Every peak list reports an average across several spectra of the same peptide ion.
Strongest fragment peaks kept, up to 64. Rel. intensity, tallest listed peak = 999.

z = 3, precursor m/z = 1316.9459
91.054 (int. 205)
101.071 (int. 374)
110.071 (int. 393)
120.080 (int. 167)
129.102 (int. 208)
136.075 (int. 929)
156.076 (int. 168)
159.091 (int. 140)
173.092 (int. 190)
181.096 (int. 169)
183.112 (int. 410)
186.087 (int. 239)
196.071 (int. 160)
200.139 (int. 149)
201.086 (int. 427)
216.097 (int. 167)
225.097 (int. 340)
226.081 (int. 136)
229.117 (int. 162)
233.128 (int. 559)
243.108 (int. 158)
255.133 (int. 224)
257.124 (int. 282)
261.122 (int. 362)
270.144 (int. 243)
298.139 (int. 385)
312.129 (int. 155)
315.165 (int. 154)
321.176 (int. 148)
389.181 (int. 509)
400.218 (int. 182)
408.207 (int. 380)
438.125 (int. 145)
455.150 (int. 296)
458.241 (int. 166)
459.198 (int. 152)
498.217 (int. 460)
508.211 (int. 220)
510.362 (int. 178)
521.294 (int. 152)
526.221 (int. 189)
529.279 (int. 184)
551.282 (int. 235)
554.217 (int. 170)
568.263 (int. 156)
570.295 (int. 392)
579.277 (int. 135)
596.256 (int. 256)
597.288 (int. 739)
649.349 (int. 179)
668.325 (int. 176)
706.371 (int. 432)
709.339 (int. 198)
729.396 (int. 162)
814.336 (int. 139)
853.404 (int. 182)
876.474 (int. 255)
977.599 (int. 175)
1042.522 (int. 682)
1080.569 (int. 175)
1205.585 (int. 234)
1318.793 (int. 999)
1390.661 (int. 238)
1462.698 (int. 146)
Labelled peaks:
m/z 321.18: y3
m/z 408.21: y4
m/z 521.29: y5
m/z 649.35: y7
m/z 706.37: y8
m/z 876.47: y10
m/z 1080.57: y12
m/z 129.10: y1-H2O
m/z 101.07: Q immonium
m/z 120.08: F immonium
m/z 136.08: Y immonium
Likeliest peptide: EDQTNNGRGALRQN[Deamidated]GDGVGGSITYDYEGFGIGGAISSSK 30%; else EDQTNN[Deamidated]GRGALRQNGDGVGGSITYDYEGFGIGGAISSSK 20%; else EDQTN[Deamidated]NGRGALRQNGDGVGGSITYDYEGFGIGGAISSSK 5%; else other 45%
Same sequence; the site is what is uncertain.

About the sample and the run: This sample is of Escherichia coli origin. MS/MS fragmentation: HCD.